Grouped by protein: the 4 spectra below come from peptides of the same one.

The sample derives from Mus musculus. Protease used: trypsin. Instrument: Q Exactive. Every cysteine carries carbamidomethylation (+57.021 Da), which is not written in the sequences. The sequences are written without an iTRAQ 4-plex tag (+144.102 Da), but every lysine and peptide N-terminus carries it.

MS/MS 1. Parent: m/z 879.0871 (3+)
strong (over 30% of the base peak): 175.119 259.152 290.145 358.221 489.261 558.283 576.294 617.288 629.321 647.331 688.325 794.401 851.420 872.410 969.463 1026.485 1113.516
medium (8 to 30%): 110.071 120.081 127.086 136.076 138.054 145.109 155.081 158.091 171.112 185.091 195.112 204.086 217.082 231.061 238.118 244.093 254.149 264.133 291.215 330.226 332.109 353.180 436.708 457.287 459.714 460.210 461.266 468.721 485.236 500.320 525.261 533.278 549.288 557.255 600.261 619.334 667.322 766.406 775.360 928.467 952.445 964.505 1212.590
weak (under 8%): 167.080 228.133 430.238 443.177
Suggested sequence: NVMSAFGLTDDQVSGPPSAPTEDR
Est. probability: 99%
Interpreted peaks:
m/z 120.081: imm(F)
m/z 127.086: int(GP-CO)
m/z 145.109: intact tag
m/z 155.081: int(GP)
m/z 158.091: y1-NH3
m/z 167.080: int(PS-H2O)
m/z 171.112: int(GL)
m/z 175.119: y1
m/z 185.091: int(PS)
m/z 195.112: int(PP)
m/z 217.082: int(TD)
m/z 228.133: int(QV)
m/z 231.061: int(DD)
m/z 244.093: int(DQ)
m/z 259.152: b1
m/z 290.145: y2
m/z 330.226: a2
m/z 332.109: int(TDD)
m/z 353.180: int(PPSA)
m/z 358.221: b2
m/z 436.708: y8^2
m/z 443.177: int(PTED)
m/z 461.266: a3
m/z 485.236: y9^2
m/z 489.261: b3
m/z 558.283: b4-H2O
m/z 576.294: b4
m/z 600.261: y5-NH3
m/z 617.288: y5
m/z 619.334: a5
m/z 629.321: b5-H2O
m/z 647.331: b5
m/z 688.325: y6
m/z 766.406: a6
m/z 775.360: y7
m/z 794.401: b6
m/z 851.420: b7
m/z 872.410: y8
m/z 952.445: y9-NH3
m/z 964.505: b8
m/z 969.463: y9
m/z 1026.485: y10
m/z 1113.516: y11
m/z 1212.590: y12

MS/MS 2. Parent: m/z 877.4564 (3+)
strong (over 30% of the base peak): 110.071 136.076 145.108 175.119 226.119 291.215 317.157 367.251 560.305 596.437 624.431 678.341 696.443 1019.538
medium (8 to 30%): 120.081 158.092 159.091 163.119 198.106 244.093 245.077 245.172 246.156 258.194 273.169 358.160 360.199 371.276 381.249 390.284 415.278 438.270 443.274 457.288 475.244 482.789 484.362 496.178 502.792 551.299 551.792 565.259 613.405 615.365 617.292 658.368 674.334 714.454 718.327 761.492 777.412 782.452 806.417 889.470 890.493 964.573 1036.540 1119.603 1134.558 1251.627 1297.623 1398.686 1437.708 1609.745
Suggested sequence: RIPIHNEDITYDELVLMMQR
Est. probability: 99%
Interpreted peaks:
m/z 110.071: imm(H)
m/z 136.076: imm(Y)
m/z 145.108: intact tag
m/z 158.092: y1-NH3
m/z 175.119: y1
m/z 244.093: int(NE)
m/z 245.077: int(ED)
m/z 358.160: int(EDI)
m/z 381.249: b5^2
m/z 438.270: b6^2
m/z 457.288: int(LVLM)
m/z 475.244: int(VLMM)
m/z 496.178: int(HNED)
m/z 502.792: b7^2
m/z 551.299: b8-H2O^2
m/z 551.792: b8-NH3^2
m/z 560.305: b8^2
m/z 565.259: y4
m/z 596.437: a4
m/z 624.431: b4
m/z 658.368: b10-H2O^2
m/z 678.341: y5
m/z 761.492: b5
m/z 777.412: y6
m/z 806.417: b12^2
m/z 890.493: y7
m/z 1019.538: y8
m/z 1119.603: b8
m/z 1134.558: y9
m/z 1297.623: y10
m/z 1398.686: y11

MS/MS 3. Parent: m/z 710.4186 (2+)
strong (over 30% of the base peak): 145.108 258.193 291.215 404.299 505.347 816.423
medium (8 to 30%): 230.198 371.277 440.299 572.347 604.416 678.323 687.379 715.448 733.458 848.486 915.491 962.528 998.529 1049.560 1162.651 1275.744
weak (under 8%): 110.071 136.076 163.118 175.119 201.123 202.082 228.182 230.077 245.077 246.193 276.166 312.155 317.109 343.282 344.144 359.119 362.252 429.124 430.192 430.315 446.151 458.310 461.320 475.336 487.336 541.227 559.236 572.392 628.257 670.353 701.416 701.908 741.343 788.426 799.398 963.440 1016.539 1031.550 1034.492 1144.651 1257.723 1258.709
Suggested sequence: LLSNDEVTIK
Est. probability: 99%
Interpreted peaks:
m/z 145.108: intact tag
m/z 201.123: int(LS)
m/z 202.082: int(SN)
m/z 230.077: int(ND)
m/z 230.198: a1
m/z 245.077: int(DE)
m/z 258.193: b1
m/z 291.215: y1
m/z 317.109: int(SND)
m/z 343.282: a2
m/z 344.144: int(DEV)
m/z 359.119: int(NDE)
m/z 371.277: b2
m/z 404.299: y2
m/z 430.192: int(LSND)
m/z 430.315: a3
m/z 440.299: b3-H2O
m/z 446.151: int(SNDE)
m/z 458.310: b3
m/z 487.336: y3-H2O
m/z 505.347: y3
m/z 572.347: b4
m/z 604.416: y4
m/z 670.353: b5-NH3
m/z 687.379: b5
m/z 701.416: prec-H2O^2
m/z 701.908: prec-NH3^2
m/z 715.448: y5-H2O
m/z 733.458: y5
m/z 788.426: a6
m/z 799.398: b6-NH3
m/z 816.423: b6
m/z 848.486: y6
m/z 915.491: b7
m/z 962.528: y7
m/z 998.529: b8-H2O
m/z 1016.539: b8
m/z 1031.550: y8-H2O
m/z 1049.560: y8
m/z 1162.651: y9

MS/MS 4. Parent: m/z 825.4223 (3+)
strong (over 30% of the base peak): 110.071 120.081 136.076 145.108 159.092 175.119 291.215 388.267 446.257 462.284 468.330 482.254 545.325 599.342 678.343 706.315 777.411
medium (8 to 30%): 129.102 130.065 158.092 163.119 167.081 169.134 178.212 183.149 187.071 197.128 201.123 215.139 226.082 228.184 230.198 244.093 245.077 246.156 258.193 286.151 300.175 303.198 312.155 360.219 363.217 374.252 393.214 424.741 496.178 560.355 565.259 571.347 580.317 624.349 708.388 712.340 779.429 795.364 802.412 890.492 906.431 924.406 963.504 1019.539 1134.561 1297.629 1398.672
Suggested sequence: IPIHNEDITYDELVLMMQR
Est. probability: 99%
Interpreted peaks:
m/z 110.071: imm(H)
m/z 136.076: imm(Y)
m/z 145.108: intact tag
m/z 158.092: y1-NH3
m/z 175.119: y1
m/z 197.128: int(IT-H2O)
m/z 215.139: int(IT)
m/z 226.082: int(NE-H2O)
m/z 230.198: a1
m/z 244.093: int(NE)
m/z 245.077: int(ED)
m/z 258.193: b1
m/z 286.151: y2-NH3
m/z 303.198: b4^2
m/z 360.219: b5^2
m/z 424.741: b6^2
m/z 468.330: b3
m/z 482.254: b7^2
m/z 496.178: int(HNED)
m/z 565.259: y4
m/z 580.317: b9-H2O^2
m/z 678.343: y5
m/z 706.315: int(PIHNED)
m/z 777.411: y6
m/z 890.492: y7
m/z 963.504: b7
m/z 1019.539: y8
m/z 1134.561: y9
m/z 1297.629: y10
m/z 1398.672: y11

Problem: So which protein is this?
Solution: TFG protein (Tfg, Q9Z1A1).

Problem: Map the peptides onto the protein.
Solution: RIPIHNEDITYDELVLMMQR (23-42), IPIHNEDITYDELVLMMQR (24-42), LLSNDEVTIK (48-57), NVMSAFGLTDDQVSGPPSAPTEDR (181-204).

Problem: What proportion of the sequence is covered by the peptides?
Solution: The covered part amounts to 54 of 397 residues (14%).